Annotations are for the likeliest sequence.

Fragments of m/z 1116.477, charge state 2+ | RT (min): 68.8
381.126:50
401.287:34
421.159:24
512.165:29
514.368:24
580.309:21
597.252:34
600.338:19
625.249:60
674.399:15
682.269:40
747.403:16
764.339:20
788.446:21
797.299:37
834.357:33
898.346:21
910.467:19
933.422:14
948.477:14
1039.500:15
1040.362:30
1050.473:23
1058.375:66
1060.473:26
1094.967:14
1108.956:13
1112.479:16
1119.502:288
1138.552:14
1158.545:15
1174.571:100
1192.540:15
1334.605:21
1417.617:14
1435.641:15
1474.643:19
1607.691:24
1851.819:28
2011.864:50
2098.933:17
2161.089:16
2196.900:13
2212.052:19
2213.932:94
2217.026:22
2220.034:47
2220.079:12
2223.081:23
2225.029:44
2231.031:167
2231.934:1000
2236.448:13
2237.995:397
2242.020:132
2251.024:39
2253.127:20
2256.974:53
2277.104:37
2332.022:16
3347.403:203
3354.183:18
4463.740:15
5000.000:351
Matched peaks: 401.287 -> y3; 514.368 -> y4; 674.399 -> y5; 788.446 -> y6; 948.477 -> y7; 1174.571 -> y9; 1334.605 -> y10; 1435.641 -> y11; 1607.691 -> y13; 1851.819 -> y15; 2011.864 -> y16; 381.126 -> b3; 512.165 -> b4; 625.249 -> b5; 682.269 -> b6; 797.299 -> b7; 898.346 -> b8; 1058.375 -> b9; 1040.362 -> b9-H2O; 597.252 -> a5; 2231.934 -> precursor
Assignment: GYC(cam)MLGDTC(cam)PEC(cam)NC(cam)ILLR (0.99)
PTMs: carbamidomethylation on C3, carbamidomethylation on C9, carbamidomethylation on C12 and carbamidomethylation on C14; Monoisotopic mass: 2230.9302 Da; Explained intensity: 42%; Cleavages seen: 13 of 17; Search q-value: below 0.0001; Stretches of unproven order: G1-Y2, P10-E11, L16-R18

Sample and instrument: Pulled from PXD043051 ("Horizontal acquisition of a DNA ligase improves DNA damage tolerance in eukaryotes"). The sample was sourced from Adineta vaga. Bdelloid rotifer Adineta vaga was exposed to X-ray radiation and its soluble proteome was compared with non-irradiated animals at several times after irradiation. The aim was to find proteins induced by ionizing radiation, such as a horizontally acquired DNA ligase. Sample conditions: material: whole animal soluble protein extract. Protease used: trypsin. Acquired on timsTOF Pro.